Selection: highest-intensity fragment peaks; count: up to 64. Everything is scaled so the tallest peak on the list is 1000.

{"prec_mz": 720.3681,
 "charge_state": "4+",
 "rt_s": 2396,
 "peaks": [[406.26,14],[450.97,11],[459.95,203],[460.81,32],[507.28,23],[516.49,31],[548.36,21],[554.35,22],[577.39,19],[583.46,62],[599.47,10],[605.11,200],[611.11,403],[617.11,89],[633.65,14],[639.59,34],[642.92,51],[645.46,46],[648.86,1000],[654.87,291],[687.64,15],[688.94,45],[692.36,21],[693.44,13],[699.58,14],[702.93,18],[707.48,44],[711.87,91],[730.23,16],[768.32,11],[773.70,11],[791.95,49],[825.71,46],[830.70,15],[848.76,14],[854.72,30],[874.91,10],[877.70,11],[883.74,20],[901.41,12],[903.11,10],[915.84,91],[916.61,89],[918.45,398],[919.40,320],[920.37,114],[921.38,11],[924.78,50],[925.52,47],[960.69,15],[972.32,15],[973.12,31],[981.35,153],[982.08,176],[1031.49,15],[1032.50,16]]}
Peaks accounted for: 507.28: y5+, 692.36: y7+, 918.45: y9+, 459.95: y9++, 516.49: y10++, 924.78: b16++, 981.35: b17++, 915.84: b16-H2O++ or b16-NH3++
Call: [TMT6plex]-THVHIGEGPSTISNSTIPENATSSGR - 90%
Formula: C117[13C]4H197N36[15N]O44 | Precursor error: +0.5 ppm | Explained intensity: 21% | Bonds covered: 4 of 25 | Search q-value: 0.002 | Protein match: TBC1 domain family member 4 (TBC1D4, O60343) | Position in protein: 528-553 | Species: Homo sapiens | Measured neutral mass: 2877.443 Da | Residues the ladder does not order: T1-T16, P18-E19, N20-A21, T22-R26

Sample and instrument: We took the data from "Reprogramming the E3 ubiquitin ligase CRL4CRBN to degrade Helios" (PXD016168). Sample: Homo sapiens. Recorded for this sample: run type: fraction series; strain: Jurkat; material: cells; health: T-cell acute lymphoblastic leukemia cell line; time: 4 hours; tmt channels: vehicle (DMSO) x3, ALV1 1 µM, ALV2 1 µM; fraction: 2. Cleaved with trypsin. Instrument and fragmentation method: Orbitrap Fusion Lumos, CID. Expect fragment mass errors of up to 0.5 m/z.